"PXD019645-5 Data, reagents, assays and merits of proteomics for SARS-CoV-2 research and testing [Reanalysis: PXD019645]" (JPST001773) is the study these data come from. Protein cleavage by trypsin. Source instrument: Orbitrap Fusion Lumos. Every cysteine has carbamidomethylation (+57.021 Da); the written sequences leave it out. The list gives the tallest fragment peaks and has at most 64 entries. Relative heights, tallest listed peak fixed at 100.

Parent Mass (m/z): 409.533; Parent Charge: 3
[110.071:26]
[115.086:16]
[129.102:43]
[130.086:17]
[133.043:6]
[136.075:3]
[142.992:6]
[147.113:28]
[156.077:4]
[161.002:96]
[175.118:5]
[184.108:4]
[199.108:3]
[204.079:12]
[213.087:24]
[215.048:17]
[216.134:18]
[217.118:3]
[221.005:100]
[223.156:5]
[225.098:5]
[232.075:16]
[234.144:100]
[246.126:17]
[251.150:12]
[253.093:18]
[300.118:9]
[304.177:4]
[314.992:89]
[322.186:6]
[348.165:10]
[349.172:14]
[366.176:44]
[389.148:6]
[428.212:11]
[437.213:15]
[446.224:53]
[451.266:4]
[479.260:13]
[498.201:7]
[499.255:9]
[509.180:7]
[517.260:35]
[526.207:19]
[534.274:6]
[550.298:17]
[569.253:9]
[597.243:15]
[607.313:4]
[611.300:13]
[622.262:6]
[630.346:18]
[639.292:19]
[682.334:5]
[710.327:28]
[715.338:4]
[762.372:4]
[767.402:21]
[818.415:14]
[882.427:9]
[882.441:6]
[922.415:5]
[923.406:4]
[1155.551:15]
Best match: ACLDHLAPDSK, firm
Mods: only the fixed ones; Intensity explained: 53%; Neutral mass: 1225.577 Da; Order not fixed by the main ion series: none
Identified fragments: {"147.113": "y1+", "234.144": "y2+", "349.172": "y3+", "446.224": "y4+", "517.260": "y5+", "630.346": "y6+", "767.402": "y7+", "882.427": "y8+", "1155.551": "y10+", "232.075": "b2+", "597.243": "b5+", "710.327": "b6+", "129.102": "y1-H2O+", "130.086": "y1-NH3+", "216.134": "y2-H2O+", "217.118": "y2-NH3+", "428.212": "y4-H2O+", "499.255": "y5-H2O+", "204.079": "a2+", "569.253": "a5+", "682.334": "a6+", "300.118": "internal-PDS", "322.186": "internal-HLA", "366.176": "internal-LDH", "389.148": "internal-CLD", "437.213": "internal-DHLA", "479.260": "internal-LDHL", "526.207": "internal-CLDH", "110.071": "imm(H)", "133.043": "imm(C(cam))"}